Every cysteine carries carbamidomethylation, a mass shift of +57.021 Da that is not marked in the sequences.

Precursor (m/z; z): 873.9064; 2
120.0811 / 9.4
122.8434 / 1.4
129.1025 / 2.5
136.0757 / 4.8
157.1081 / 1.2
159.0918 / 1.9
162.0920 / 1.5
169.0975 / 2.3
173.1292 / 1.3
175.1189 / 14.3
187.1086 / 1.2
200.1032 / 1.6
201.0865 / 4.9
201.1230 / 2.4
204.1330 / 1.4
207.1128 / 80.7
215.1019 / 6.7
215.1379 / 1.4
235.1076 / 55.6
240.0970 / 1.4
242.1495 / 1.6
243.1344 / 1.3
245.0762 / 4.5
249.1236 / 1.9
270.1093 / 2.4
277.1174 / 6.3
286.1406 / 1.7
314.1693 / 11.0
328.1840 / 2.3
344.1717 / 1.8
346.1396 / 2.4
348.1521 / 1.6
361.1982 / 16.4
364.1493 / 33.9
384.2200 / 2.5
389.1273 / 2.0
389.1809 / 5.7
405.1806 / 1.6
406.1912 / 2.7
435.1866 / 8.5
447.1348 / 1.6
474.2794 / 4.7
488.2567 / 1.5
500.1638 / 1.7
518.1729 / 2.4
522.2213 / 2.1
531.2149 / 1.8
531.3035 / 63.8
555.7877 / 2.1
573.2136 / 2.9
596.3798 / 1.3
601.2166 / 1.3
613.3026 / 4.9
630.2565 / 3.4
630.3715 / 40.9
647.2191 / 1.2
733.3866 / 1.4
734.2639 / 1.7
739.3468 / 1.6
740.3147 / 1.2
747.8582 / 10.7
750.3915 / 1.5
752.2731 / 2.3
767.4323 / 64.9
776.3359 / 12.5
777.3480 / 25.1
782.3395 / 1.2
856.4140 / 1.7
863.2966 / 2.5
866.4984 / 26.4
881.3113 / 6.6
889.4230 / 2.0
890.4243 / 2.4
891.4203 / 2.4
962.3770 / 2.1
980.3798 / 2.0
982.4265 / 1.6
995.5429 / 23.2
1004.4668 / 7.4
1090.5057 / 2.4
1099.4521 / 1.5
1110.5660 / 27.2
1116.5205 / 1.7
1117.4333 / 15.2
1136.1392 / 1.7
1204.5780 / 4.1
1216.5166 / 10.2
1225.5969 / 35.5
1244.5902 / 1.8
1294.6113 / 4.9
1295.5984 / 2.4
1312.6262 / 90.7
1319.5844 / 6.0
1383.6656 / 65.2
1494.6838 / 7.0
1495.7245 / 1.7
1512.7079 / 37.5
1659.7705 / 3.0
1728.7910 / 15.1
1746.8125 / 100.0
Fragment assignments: [(1746.81, "parent"), (1312.63, "y11"), (207.11, "a2"), (1383.67, "y12"), (767.43, "y6"), (531.30, "y4"), (235.11, "b2"), (630.37, "y5"), (1512.71, "y13"), (1225.60, "y10"), (364.15, "b3"), (1110.57, "y9"), (866.50, "y7"), (995.54, "y8"), (361.20, "y2"), (1117.43, "b10"), (175.12, "y1"), (747.86, "y13-H2O^2"), (1216.52, "b11"), (120.08, "immonium F"), (435.19, "b4"), (1494.68, "y13-H2O"), (881.31, "b8"), (277.12, "int FE"), (1294.61, "y11-H2O"), (613.30, "y10^2"), (201.09, "int EA"), (474.28, "y3"), (245.08, "int DE"), (1659.77, "y14"), (863.30, "b8-H2O"), (346.14, "b3-H2O"), (1295.60, "y11-NH3"), (752.27, "b7"), (962.38, "b9-H2O"), (555.79, "y9^2"), (522.22, "b5"), (389.13, "int ASDD"), (980.38, "b9"), (159.09, "immonium W"), (249.12, "int FE-CO"), (344.17, "y2-NH3"), (734.26, "b7-H2O"), (447.13, "int SDDE"), (348.15, "int FEA"), (157.11, "y1-H2O")]
Top candidate: SFEASDDEVHVGLWR
P(correct): 0.99
Not ruled out: nothing close
Modifications: none
Formula: C77H111N21O26
Theoretical neutral mass: 1745.8009 Da
Error: -1.5 ppm
Share of listed intensity explained: 84%
Bonds covered: 14 of 14
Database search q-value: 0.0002
From protein: GB1/RHD3-type G domain-containing protein (SEY1, A0A8S8ZF01)
Protein's organism: Sordaria macrospora
Measured neutral mass: 1745.798 Da

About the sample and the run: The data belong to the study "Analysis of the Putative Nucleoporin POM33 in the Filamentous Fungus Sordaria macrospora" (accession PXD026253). The sample was prepared from Sordaria macrospora. Sample details: material: mycelium; medium: biomalt maize medium (BMM), liquid; time: 3 days growth; extract: anti-TagRFP-T pulldown, in-gel tryptic digest. Cleaved with trypsin. Spectra were acquired on Q Exactive HF. Fragment m/z values are singly charged equivalents where a charge could be assigned, and as recorded otherwise.